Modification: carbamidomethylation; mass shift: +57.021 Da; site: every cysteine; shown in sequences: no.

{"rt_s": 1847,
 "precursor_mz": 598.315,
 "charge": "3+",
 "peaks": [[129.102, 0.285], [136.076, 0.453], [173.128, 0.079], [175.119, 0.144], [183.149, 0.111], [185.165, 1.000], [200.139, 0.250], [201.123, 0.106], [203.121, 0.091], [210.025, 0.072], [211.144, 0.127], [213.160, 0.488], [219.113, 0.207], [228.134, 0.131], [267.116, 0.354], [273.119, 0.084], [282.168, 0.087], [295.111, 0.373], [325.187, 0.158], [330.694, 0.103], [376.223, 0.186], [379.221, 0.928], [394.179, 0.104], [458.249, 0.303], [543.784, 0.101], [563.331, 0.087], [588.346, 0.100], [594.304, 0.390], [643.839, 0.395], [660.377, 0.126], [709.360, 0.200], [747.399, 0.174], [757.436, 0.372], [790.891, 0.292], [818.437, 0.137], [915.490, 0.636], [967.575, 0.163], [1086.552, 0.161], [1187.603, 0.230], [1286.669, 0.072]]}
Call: LVYMVTGNPASDEIKR
Reliability: 0.99
Chemical formula: C78H129N21O25S
Theoretical neutral mass: 1791.9189 Da
Matched intensity: 68%
Bond coverage: 9 of 15
Observed mass: 1791.923 Da
Peak assignments: a2 (185.165), y8 (915.490), b2 (213.160), imm. Y (136.076), y12++ (643.839), y11++ (594.304), int(YM) (295.111), int(YM-CO) (267.116), y8++ (458.249), y14++ (790.891), y3-NH3++ (200.139), y11 (1187.603), y13++ (709.360), b3 (376.223), y6 (747.399), y10 (1086.552), y1 (175.119), y7 (818.437), int(VT) (201.123), int(VYM) (394.179), y10++ (543.784), int(TGN) (273.119), int(VT-CO) (173.128), y12 (1286.669)

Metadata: The sample is from Homo sapiens. Sample conditions: strain: HUVEC; material: endothelial cell lysate immunoprecipitate; treatment: VEGF; time: 60 min; method: nanoLC-MS/MS Q Exactive, label-free DDA. Fragmentation by HCD.